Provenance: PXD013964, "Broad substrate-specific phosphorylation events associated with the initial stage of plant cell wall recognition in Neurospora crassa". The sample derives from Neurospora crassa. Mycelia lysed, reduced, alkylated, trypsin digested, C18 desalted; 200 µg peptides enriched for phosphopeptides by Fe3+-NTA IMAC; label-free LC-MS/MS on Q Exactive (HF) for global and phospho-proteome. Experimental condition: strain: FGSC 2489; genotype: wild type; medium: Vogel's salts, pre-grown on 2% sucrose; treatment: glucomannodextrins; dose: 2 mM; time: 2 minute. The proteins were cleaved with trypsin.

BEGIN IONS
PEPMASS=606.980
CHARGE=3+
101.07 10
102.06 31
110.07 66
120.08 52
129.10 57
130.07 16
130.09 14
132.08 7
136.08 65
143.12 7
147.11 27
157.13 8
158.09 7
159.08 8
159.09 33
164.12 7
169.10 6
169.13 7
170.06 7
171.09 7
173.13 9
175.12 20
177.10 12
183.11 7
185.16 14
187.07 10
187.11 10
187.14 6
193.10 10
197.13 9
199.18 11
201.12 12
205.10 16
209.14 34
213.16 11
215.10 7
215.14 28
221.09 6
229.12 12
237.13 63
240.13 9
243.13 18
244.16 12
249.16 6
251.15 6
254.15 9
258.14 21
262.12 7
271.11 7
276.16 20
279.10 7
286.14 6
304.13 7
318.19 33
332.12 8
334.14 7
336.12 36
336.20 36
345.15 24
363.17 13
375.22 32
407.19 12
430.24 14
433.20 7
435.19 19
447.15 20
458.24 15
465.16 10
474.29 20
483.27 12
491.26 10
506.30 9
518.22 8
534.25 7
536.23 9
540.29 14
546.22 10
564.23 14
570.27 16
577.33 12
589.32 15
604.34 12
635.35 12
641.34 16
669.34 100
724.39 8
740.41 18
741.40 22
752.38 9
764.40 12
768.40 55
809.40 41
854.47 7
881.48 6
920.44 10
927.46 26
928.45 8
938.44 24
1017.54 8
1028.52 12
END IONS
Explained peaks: y1+ +K = 147.11, y2+ +E = 276.16, y3+ +V = 375.22, y4+ +V = 474.29, y5+ +D = 589.32, y6+ +Y = 752.38, y7+ +G = 809.40, y8+ +E = 938.44, b2+ +HV = 237.13, b3+ +V = 336.20, b4+ +F = 483.27, b5+ +G = 540.29, b6+ +E = 669.34, b7+ +V = 768.40, b8+ +L = 881.48, y1-H2O+ = 129.10, y1-NH3+ = 130.09, y2-H2O+ = 258.14, y8-H2O+ = 920.44, b3-H2O+ = 318.19, a2+ = 209.14, a6+ = 641.34, a7+ = 740.41, int. GE-CO = 159.08, int. FG-CO = 177.10, int. VL-CO = 185.16, int. GE = 187.07, int. DV-CO = 187.11, int. GY-CO = 193.10, int. EV-CO = 201.12, int. FG = 205.10, int. VL = 213.16, int. DV = 215.10, int. LE-CO = 215.14, int. GY = 221.09, int. EV = 229.12, int. LE = 243.13, int. YD = 279.10, int. GEV = 286.14, int. FGE = 334.14, int. GYD = 336.12, int. VFGE = 433.20, int. GYDV = 435.19, int. EGYD = 465.16, E immonium = 102.06, H immonium = 110.07, F immonium = 120.08, Y immonium = 136.08
Interpretation: HVVFGEVLEGYDVVEK (prob. 99%)
Modifications: none; Chemical formula: C84H127N19O26; Monoisotopic mass: 1817.9200 Da; Bonds covered: 14 of 15; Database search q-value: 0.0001; Source protein: Peptidyl-prolyl cis-trans isomerase B (cpr2, Q7S7Z6); Stretches of unproven order: H1-V2